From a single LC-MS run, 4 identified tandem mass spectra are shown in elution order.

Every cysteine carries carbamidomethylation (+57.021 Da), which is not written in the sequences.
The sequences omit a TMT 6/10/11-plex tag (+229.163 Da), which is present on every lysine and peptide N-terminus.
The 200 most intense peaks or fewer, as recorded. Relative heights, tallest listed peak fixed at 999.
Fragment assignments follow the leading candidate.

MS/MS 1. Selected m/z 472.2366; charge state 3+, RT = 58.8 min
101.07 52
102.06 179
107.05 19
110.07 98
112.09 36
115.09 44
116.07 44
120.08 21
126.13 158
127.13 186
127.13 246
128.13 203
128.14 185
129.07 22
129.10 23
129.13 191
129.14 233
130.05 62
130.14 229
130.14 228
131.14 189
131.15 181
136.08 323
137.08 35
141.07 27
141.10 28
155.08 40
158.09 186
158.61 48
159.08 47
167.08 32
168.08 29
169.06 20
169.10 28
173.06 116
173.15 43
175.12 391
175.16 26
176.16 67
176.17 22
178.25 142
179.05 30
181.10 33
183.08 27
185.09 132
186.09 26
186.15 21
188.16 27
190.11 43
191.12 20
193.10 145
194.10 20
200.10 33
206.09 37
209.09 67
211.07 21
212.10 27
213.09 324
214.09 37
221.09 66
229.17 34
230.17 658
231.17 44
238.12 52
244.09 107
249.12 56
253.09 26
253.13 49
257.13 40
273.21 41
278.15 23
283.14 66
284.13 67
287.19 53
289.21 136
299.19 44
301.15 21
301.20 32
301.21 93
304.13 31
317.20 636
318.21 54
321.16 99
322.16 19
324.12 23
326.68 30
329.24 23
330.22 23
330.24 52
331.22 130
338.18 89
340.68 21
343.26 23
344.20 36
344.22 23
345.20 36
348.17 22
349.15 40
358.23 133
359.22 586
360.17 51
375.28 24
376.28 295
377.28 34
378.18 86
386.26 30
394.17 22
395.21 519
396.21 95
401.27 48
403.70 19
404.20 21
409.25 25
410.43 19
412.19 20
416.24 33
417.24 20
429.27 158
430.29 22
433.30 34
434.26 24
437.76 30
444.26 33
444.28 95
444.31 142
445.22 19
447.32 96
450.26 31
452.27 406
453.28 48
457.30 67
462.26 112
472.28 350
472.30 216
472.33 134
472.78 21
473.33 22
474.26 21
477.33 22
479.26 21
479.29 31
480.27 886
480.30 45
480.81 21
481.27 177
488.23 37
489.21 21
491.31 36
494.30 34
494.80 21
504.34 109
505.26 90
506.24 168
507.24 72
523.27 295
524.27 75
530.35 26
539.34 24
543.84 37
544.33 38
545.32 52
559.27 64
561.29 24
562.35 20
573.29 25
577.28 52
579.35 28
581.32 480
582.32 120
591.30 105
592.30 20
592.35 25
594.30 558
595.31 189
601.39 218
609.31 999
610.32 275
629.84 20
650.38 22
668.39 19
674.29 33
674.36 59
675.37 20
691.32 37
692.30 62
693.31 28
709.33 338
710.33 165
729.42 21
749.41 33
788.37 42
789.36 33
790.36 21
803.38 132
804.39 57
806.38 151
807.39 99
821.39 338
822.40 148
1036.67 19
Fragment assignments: 101.07 -> immonium Q, 102.06 -> immonium E, 112.09 -> immonium R-NH3, 126.13 -> tag reporter, 127.13 -> tag reporter, 127.13 -> tag reporter, 128.13 -> tag reporter, 128.14 -> tag reporter, 129.13 -> tag reporter, 129.14 -> tag reporter, 130.14 -> tag reporter, 130.14 -> tag reporter, 131.14 -> tag reporter, 131.15 -> tag reporter, 136.08 -> immonium Y, 137.08 -> immonium Y isotope, 158.09 -> y1-NH3, 175.12 -> y1, 185.09 -> int. PD-CO, 186.09 -> int. QG, 193.10 -> int. GY-CO, 194.10 -> int. GY-CO isotope, 200.10 -> int. AQ, 213.09 -> int. PD, 214.09 -> int. PD isotope, 221.09 -> int. GY, 230.17 -> tag ion, 231.17 -> tag ion isotope, 257.13 -> int. AQG, 284.13 -> int. PDA, 289.21 -> a1, 317.20 -> b1, 318.21 -> b1 isotope, 321.16 -> y2-NH3, 322.16 -> y2-NH3 isotope, 338.18 -> y2, 349.15 -> int. QGY, 378.18 -> y3-NH3, 395.21 -> y3, 396.21 -> y3 isotope, 403.70 -> y7^2, 412.19 -> int. PDAQ, 452.27 -> a2, 453.28 -> a2 isotope, 462.26 -> b2-H2O, 480.27 -> b2, 481.27 -> b2 isotope, 505.26 -> y4-H2O, 506.24 -> y4-NH3, 507.24 -> y4-NH3 isotope, 523.27 -> y4, 524.27 -> y4 isotope, 577.28 -> y5-NH3, 581.32 -> a3, 582.32 -> a3 isotope, 591.30 -> b3-H2O, 592.30 -> b3-H2O isotope, 594.30 -> y5, 595.31 -> y5 isotope, 609.31 -> b3, 610.32 -> b3 isotope, 691.32 -> y6-H2O, 692.30 -> y6-NH3, 693.31 -> y6-NH3 isotope, 709.33 -> y6, 710.33 -> y6 isotope, 788.37 -> y7-H2O, 789.36 -> y7-NH3, 803.38 -> b5-H2O, 804.39 -> b5-H2O isotope, 806.38 -> y7, 807.39 -> y7 isotope, 821.39 -> b5, 822.40 -> b5 isotope
Hits: {"SYEPDAQGYR": "firm, 99%"}
PTMs: only the fixed ones; Formula: C59[13C]4H92N15[15N]O21; Intensity explained: 67%

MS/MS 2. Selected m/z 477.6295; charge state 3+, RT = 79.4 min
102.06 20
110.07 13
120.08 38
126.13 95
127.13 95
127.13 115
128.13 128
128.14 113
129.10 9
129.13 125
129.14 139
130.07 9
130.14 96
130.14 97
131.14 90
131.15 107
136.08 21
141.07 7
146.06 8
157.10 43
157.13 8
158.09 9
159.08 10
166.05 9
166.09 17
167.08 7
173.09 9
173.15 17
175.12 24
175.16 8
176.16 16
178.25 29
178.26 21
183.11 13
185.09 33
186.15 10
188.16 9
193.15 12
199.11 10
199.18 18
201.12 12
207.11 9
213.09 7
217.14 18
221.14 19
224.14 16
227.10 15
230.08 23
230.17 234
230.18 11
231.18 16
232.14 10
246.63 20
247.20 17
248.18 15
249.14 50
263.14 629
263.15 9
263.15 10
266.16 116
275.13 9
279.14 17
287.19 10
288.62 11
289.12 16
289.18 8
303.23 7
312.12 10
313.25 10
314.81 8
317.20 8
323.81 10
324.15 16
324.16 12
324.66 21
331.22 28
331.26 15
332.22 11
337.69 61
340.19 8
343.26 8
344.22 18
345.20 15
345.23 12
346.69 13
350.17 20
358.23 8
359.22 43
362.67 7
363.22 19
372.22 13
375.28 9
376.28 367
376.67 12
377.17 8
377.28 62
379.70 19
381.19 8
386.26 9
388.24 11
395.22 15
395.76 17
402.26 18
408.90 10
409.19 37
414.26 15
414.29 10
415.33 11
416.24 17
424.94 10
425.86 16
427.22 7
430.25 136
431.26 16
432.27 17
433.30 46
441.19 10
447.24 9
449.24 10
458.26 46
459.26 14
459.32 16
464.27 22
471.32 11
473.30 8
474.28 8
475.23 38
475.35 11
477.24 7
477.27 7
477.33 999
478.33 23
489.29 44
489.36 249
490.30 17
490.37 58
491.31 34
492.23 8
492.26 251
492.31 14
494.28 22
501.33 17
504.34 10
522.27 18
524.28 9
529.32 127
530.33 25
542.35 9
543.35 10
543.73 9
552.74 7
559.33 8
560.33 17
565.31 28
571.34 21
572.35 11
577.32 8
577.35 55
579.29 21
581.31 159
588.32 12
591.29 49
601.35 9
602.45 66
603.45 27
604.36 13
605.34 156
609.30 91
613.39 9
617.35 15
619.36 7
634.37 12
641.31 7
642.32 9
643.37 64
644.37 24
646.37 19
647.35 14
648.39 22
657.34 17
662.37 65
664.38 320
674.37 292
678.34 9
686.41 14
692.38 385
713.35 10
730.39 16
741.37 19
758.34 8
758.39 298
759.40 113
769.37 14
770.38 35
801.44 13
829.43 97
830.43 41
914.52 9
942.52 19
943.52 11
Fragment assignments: 102.06 -> immonium E, 126.13 -> tag reporter, 127.13 -> tag reporter, 127.13 -> tag reporter, 128.13 -> tag reporter, 128.14 -> tag reporter, 129.13 -> tag reporter, 129.14 -> tag reporter, 130.14 -> tag reporter, 130.14 -> tag reporter, 131.14 -> tag reporter, 131.15 -> tag reporter, 230.17 -> tag ion, 231.18 -> tag ion isotope, 331.22 -> a1, 332.22 -> a1 isotope, 359.22 -> b1, 376.28 -> y1, 377.28 -> y1 isotope, 402.26 -> a2, 430.25 -> b2, 431.26 -> b2 isotope, 489.36 -> y2, 490.37 -> y2 isotope, 501.33 -> a3, 529.32 -> b3, 530.33 -> b3 isotope, 602.45 -> y3, 603.45 -> y3 isotope, 643.37 -> b4, 644.37 -> b4 isotope, 741.37 -> b5-NH3, 758.39 -> b5, 759.40 -> b5 isotope, 801.44 -> a6, 829.43 -> b6, 830.43 -> b6 isotope, 914.52 -> a7, 942.52 -> b7, 943.52 -> b7 isotope
Hits: {"EAVNDALIK": "firm, 99%"}
PTMs: only the fixed ones; Formula: C58[13C]8H113N13[15N]2O19; Intensity explained: 37%

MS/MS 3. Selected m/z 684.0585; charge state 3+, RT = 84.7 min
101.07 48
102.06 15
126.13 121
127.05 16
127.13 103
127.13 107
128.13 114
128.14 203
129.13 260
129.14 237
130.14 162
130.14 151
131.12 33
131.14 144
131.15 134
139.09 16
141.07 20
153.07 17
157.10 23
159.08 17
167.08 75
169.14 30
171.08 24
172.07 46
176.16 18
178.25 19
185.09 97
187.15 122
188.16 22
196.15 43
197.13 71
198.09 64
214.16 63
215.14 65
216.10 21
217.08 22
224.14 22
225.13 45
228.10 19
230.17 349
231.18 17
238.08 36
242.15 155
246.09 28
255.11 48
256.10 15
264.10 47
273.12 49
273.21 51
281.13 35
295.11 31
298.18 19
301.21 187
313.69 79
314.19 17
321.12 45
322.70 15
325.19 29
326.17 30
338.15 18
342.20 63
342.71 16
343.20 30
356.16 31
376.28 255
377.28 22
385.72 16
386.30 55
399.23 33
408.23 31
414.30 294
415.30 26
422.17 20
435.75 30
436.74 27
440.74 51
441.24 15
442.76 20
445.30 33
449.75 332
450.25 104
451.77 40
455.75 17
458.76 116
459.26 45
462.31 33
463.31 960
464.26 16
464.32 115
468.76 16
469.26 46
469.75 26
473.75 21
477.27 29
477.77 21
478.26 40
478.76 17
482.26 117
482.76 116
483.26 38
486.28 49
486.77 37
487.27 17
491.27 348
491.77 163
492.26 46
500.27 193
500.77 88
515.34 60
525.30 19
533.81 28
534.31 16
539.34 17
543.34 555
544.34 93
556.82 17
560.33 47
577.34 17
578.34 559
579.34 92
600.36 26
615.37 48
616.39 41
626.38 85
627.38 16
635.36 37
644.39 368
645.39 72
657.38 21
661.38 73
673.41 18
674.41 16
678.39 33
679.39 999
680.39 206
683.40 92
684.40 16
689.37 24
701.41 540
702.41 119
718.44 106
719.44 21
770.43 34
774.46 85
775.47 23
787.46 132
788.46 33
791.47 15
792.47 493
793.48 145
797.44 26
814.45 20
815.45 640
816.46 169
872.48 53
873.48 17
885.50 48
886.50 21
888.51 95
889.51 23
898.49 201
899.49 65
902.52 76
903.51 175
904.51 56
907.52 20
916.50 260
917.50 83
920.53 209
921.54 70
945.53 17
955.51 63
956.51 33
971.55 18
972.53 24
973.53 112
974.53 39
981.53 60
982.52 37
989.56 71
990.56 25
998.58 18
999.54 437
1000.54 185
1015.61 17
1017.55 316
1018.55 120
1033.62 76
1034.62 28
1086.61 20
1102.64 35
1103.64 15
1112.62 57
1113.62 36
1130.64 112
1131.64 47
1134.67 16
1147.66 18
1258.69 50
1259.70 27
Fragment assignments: 101.07 -> immonium Q, 102.06 -> immonium E, 126.13 -> tag reporter, 127.13 -> tag reporter, 127.13 -> tag reporter, 128.13 -> tag reporter, 128.14 -> tag reporter, 129.13 -> tag reporter, 129.14 -> tag reporter, 130.14 -> tag reporter, 130.14 -> tag reporter, 131.14 -> tag reporter, 131.15 -> tag reporter, 141.07 -> int. TG-H2O, 159.08 -> int. TG, 172.07 -> int. GN, 187.15 -> int. TL-CO, 197.13 -> int. TL-H2O, 198.09 -> int. NT-H2O, 214.16 -> int. LQ-CO, 215.14 -> int. TL, 216.10 -> int. NT, 217.08 -> int. TD, 230.17 -> tag ion, 231.18 -> tag ion isotope, 242.15 -> int. LQ, 255.11 -> int. TGN-H2O, 273.12 -> int. TGN, 273.21 -> a1, 301.21 -> b1, 325.19 -> int. TLQ-H2O, 343.20 -> int. TLQ, 376.28 -> y1, 377.28 -> y1 isotope, 386.30 -> a2, 414.30 -> b2, 415.30 -> b2 isotope, 445.30 -> y2-H2O, 451.77 -> y6-H2O^2, 463.31 -> y2, 464.32 -> y2 isotope, 515.34 -> a3, 543.34 -> b3, 544.34 -> b3 isotope, 560.33 -> y3-H2O, 578.34 -> y3, 579.34 -> y3 isotope, 616.39 -> a4, 626.38 -> b4-H2O, 627.38 -> b4-H2O isotope, 644.39 -> b4, 645.39 -> b4 isotope, 661.38 -> y4-H2O, 673.41 -> a5, 678.39 -> precursor-NH3^3, 679.39 -> y4, 680.39 -> y4 isotope, 701.41 -> b5, 702.41 -> b5 isotope, 774.46 -> y5-H2O, 775.47 -> y5-H2O isotope, 787.46 -> a6, 788.46 -> a6 isotope, 792.47 -> y5, 793.48 -> y5 isotope, 797.44 -> b6-H2O, 815.45 -> b6, 816.46 -> b6 isotope, 888.51 -> a7, 889.51 -> a7 isotope, 898.49 -> b7-H2O, 899.49 -> b7-H2O isotope, 902.52 -> y6-H2O, 903.51 -> y6-NH3, 904.51 -> y6-NH3 isotope, 916.50 -> b7, 917.50 -> b7 isotope, 920.53 -> y6, 921.54 -> y6 isotope, 989.56 -> a8, 990.56 -> a8 isotope, 999.54 -> b8-H2O, 1000.54 -> b8-H2O isotope, 1015.61 -> y7-H2O, 1017.55 -> b8, 1018.55 -> b8 isotope, 1033.62 -> y7, 1034.62 -> y7 isotope, 1102.64 -> a9, 1103.64 -> a9 isotope, 1112.62 -> b9-H2O, 1113.62 -> b9-H2O isotope, 1130.64 -> b9, 1131.64 -> b9 isotope, 1134.67 -> y8, 1258.69 -> b10, 1259.70 -> b10 isotope
Hits: {"AIETGNTTLQLTDSK": "firm, 99%"}
PTMs: only the fixed ones; Formula: C82[13C]8H154N20[15N]2O31; Intensity explained: 75%

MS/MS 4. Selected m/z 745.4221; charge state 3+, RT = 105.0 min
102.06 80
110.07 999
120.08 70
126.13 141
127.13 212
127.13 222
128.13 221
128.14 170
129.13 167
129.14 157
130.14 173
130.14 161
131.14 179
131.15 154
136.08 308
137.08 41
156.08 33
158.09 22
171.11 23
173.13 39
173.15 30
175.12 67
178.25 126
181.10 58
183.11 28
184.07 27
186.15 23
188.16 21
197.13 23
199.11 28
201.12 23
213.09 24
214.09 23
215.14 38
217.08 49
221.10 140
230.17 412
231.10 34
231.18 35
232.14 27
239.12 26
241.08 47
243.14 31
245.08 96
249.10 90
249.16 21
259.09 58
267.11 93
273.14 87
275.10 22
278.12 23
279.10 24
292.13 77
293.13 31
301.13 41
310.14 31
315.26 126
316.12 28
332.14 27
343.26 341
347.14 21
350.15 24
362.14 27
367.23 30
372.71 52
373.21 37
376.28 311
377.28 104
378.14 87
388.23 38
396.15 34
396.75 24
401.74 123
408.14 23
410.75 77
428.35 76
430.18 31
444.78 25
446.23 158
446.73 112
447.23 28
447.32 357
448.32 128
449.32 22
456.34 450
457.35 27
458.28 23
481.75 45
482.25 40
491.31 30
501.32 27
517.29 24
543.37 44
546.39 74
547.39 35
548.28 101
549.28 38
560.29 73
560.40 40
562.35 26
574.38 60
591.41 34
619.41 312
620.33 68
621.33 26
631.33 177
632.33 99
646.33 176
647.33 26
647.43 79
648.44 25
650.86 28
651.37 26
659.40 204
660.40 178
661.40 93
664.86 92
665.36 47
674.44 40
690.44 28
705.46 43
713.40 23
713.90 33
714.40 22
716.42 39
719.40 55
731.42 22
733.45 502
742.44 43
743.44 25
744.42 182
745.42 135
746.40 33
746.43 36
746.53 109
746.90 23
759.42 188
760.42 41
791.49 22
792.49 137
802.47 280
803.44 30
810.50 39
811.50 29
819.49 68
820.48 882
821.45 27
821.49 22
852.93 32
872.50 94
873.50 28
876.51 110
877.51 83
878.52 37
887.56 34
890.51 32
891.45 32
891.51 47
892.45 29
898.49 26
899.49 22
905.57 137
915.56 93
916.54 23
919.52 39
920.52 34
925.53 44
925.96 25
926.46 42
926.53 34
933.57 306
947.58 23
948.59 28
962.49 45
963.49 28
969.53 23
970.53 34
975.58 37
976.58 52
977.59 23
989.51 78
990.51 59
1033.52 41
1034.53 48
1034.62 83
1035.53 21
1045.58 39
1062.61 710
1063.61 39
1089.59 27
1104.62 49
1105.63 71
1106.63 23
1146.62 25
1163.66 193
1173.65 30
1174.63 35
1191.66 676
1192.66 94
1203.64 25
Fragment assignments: 102.06 -> immonium E, 120.08 -> immonium F, 126.13 -> tag reporter, 127.13 -> tag reporter, 127.13 -> tag reporter, 128.13 -> tag reporter, 128.14 -> tag reporter, 129.13 -> tag reporter, 129.14 -> tag reporter, 130.14 -> tag reporter, 130.14 -> tag reporter, 131.14 -> tag reporter, 131.15 -> tag reporter, 230.17 -> tag ion, 231.18 -> tag ion isotope, 315.26 -> a1, 343.26 -> b1, 376.28 -> y1, 377.28 -> y1 isotope, 428.35 -> a2, 447.32 -> y2, 448.32 -> y2 isotope, 449.32 -> y2 2nd isotope, 456.34 -> b2, 457.35 -> b2 isotope, 543.37 -> b3, 560.40 -> y3, 674.44 -> y4, 690.44 -> b4, 745.42 -> precursor^3, 791.49 -> a5, 819.49 -> b5, 876.51 -> b6, 877.51 -> b6 isotope, 878.52 -> b6 2nd isotope, 947.58 -> a7, 975.58 -> b7, 1104.62 -> b8
Hits: {"ILSFEGVEPTEENIAK": "firm, 99%"}
PTMs: only the fixed ones; Formula: C95[13C]8H166N20[15N]2O32; Intensity explained: 29%
Likely also present: FGGEVTVITLGGDQATATIR [z=3] - 175.12 -> y1, 620.33 -> b4, 719.40 -> b5, 919.52 -> b7, 989.51 -> y10, 1203.64 -> y12

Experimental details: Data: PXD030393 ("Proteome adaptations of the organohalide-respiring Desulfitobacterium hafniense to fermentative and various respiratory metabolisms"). Sample origin: Desulfitobacterium hafniense DCB-2. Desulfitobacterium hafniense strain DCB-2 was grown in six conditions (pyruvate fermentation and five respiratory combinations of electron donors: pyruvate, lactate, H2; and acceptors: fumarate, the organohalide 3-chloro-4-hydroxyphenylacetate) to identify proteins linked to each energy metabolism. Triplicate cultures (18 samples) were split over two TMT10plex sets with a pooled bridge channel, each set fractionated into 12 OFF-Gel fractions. Sample details: strain: DCB-2; material: cells; extract: OFF-Gel peptide fraction; fraction: 01. Protein cleavage by trypsin. Data were collected with HCD fragmentation on Orbitrap Fusion Lumos.